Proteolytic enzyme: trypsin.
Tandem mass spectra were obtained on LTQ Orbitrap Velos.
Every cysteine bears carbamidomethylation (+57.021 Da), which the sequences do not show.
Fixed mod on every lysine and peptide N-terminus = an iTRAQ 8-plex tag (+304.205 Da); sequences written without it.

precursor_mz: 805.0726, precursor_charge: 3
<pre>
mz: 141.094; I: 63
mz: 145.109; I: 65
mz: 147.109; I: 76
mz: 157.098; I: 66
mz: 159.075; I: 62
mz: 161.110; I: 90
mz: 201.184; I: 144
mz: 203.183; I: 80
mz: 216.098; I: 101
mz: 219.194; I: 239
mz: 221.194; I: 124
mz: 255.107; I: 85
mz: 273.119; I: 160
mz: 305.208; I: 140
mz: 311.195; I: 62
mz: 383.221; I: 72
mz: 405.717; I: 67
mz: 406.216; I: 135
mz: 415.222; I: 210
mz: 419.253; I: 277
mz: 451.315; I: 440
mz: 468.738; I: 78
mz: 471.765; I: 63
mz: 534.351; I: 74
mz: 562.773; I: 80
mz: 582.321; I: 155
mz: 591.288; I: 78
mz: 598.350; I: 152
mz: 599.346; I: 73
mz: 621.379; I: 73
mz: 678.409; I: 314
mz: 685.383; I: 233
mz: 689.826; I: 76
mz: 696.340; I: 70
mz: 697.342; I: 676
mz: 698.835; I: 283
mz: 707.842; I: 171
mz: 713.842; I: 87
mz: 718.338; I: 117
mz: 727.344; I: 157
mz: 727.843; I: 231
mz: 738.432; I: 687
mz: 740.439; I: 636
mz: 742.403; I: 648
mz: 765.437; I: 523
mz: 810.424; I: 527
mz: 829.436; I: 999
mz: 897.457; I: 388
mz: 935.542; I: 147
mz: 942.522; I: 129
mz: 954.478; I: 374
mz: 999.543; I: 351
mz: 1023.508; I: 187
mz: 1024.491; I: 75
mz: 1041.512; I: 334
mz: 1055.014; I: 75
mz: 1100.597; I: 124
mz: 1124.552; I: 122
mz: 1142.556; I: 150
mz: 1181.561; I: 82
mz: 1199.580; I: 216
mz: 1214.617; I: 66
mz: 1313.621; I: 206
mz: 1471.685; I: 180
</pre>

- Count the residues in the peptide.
  Peptide length = 18 residues.

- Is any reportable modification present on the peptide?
  Yes, the peptide is modified: oxidation on M17.

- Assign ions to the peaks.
  y1	451.315
y2	598.350
y3	685.383
y4	742.403
y5	829.436
y5(2+)	415.222
y6	942.522
y6(2+)	471.765
y7	999.543
y8	1100.597
y9	1214.617
b1	419.253
b2	582.321
b3	697.342
b4	810.424
b5	897.457
b6	954.478
b7	1041.512
b8	1142.556
b9	1199.580
b10	1313.621
b12	1471.685
y2-CH4SO	534.351
y4-CH4SO	678.409
y5-CH4SO	765.437
y5-CH4SO(2+)	383.221
y5-H2O(2+)	406.216
y7-CH4SO	935.542
b7-H2O	1023.508
b7-NH3	1024.491
b8-H2O	1124.552
b9-H2O	1181.561
TG internal	159.075
NT internal	216.098
TGN-H2O internal	255.107
TGN internal	273.119

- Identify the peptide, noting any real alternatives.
  1) NYDLSGSTGNTGLSGSM(+15.99)K (99%)

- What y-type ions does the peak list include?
  y1, y2, y3, y4, y5, y6, y7, y8 and y9.

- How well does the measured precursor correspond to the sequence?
  Since the calculated m/z is 805.0757, the error works out to -3.8 ppm.